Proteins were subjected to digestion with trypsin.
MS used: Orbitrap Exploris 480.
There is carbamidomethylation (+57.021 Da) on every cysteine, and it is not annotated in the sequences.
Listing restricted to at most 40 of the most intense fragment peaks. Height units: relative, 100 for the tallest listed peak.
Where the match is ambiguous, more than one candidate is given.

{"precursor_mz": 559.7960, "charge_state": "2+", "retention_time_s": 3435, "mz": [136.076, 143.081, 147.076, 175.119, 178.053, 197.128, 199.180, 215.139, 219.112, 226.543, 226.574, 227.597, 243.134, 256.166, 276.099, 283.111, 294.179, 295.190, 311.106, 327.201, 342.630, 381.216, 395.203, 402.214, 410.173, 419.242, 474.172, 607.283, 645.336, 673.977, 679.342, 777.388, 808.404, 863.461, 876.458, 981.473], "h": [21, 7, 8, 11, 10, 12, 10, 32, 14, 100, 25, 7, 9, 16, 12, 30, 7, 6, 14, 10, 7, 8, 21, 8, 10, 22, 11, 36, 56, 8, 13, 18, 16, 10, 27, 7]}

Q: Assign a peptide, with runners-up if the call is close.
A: ELVGIPDGYR - firm

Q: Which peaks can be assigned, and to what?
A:
* 175.119 = y1 +R
* 395.203 = y3 +GY
* 607.283 = y5 +PD
* 777.388 = y7 +GI
* 876.458 = y8 +V
* 243.134 = b2 +EL
* 381.216 = b4-18
* 215.139 = a2
* 136.076 = Y immonium
Probably mixed in: M[+15.9949]YYPEPFR [z=2] - b2 311.106, y3 419.242, b3 474.172, y5 645.336, y6 808.404